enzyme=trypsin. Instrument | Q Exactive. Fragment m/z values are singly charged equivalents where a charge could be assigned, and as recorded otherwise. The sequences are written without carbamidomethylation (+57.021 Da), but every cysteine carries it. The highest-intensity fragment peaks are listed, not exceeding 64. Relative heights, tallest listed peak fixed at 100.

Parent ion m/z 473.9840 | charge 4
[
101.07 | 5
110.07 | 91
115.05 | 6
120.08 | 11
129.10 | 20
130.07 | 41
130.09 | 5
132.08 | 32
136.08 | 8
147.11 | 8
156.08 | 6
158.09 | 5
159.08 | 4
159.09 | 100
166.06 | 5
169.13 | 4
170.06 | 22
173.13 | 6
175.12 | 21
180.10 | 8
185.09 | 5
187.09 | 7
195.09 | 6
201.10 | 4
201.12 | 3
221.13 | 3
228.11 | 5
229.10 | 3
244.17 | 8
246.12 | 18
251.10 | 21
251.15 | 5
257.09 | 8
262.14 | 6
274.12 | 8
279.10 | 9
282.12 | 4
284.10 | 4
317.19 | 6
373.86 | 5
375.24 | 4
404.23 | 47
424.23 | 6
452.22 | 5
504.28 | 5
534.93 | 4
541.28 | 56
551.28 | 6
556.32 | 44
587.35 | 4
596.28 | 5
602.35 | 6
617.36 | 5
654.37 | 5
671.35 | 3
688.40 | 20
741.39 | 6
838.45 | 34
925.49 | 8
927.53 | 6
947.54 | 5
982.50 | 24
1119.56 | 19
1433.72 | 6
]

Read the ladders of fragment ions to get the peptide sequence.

The precursor sits at m/z 473.9840 with charge 4+, so the neutral mass is 1891.907 Da.

The y ladder begins at 19.018 (water plus a proton) and is read from the C-terminus:
y1 175.12: +156.10 = R
y3 317.19: +142.07 = a mass that would fit A + A
y4 404.23: +87.04 = S
y5 541.28: +137.05 = H
y6 654.37: +113.09 = L/I
y7 741.39: +87.02 = S
y8 838.45: +97.06 = P
y9 925.49: +87.04 = S
y10 982.50: +57.01 = G
y11 1119.56: +137.06 = H
y 1433.72: +314.16 = tentatively K + W, order unknown
Last y ion to MH+: 459.19 = a gap, not read here

So far the sequence reads [gap 459.19][gap 314.16]HGSPSLHS[gap 142.07]R, with masses in place of the unread parts. L = Leu or Ile.

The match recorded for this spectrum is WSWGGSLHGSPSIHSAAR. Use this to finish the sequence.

459.19 Da is WSW, whose residues add up to 459.191.
314.16 Da is GGSL, whose residues add up to 314.159.
142.07 Da is AA, whose residues add up to 142.074.
Total: 1891.908 Da calculated, 1891.907 Da from the precursor.

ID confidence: 99%
Annotated peaks:
175.12  y1
317.19  y3
404.23  y4
541.28  y5
654.37  y6
741.39  y7
838.45  y8
925.49  y9
982.50  y10
1119.56  y11
373.86  y11³⁺
1433.72  y15
274.12  b2
158.09  y1-NH3
262.14  y5-H2O²⁺
551.28  y11-H2O²⁺
246.12  a2
115.05  GG internal
159.08  SA internal
173.13  SL-CO internal
185.09  SP internal
195.09  HG internal
201.12  SL internal
251.15  LH internal
282.12  HGS internal
110.07  immonium H
159.09  immonium W